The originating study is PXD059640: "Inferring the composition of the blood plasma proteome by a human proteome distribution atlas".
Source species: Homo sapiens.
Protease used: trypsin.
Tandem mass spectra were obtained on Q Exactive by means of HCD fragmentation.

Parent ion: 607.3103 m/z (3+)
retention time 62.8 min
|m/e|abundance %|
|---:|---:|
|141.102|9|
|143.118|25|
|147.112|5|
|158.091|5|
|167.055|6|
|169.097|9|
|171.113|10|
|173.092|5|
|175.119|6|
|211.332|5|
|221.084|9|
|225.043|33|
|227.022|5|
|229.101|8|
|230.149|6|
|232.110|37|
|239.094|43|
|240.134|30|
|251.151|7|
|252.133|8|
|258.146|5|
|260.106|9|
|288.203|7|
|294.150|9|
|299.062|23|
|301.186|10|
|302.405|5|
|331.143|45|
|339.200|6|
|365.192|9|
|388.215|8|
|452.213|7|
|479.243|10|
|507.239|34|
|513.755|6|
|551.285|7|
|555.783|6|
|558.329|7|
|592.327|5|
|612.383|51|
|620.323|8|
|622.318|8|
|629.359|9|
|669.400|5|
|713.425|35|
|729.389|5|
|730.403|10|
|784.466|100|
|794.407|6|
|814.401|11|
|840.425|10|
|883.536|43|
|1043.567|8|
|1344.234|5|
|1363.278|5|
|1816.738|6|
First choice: C[Pyro-carbamidomethyl]IIHLHTPATAAVSAM[Oxidation]K (outside chance)
Assigned peaks:
y1 147.112
y2 294.150
y3 365.192
y4 452.213
y5 551.285
y6 622.318
y8 794.407
b4 507.239
b5 620.323
b9^2 513.755
y2-CH4SO 230.149
y3-CH4SO 301.186
y4-CH4SO 388.215
y7-CH4SO 629.359
y8-CH4SO 730.403
b7-H2O 840.425
a2 229.101
a4 479.243
a5 592.327